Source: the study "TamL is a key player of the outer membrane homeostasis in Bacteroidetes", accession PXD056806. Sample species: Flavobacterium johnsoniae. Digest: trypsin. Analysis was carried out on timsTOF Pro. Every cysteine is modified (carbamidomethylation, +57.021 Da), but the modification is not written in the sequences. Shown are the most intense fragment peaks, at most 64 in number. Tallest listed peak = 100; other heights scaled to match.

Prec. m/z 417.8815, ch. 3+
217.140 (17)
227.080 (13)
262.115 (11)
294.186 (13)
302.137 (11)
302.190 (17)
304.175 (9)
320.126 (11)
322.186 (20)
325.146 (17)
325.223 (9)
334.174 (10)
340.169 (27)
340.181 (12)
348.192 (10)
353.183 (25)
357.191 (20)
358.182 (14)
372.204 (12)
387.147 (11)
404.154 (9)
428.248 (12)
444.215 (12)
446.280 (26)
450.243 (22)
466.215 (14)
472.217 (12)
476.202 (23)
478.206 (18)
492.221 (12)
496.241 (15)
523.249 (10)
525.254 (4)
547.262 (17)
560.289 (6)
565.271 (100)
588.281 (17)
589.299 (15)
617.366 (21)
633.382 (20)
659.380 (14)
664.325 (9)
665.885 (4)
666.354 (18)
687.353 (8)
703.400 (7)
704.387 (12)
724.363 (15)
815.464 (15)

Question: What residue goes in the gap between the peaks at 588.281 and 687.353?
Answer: Between the peaks lies a gap of 99.072, matching valine (V), for which the residue mass is 99.068.

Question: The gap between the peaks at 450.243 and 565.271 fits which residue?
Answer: They sit 115.028 apart, and that matches aspartate (D) (residue mass 115.027).

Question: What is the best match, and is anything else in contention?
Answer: CKDAIVDQFR (0.90)

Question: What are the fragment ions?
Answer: 322.186 -> y2, 450.243 -> y3, 565.271 -> y4, 404.154 -> b3, 588.281 -> b5, 687.353 -> b6, 304.175 -> y2-H2O, 547.262 -> y4-H2O, 428.248 -> int. KDAI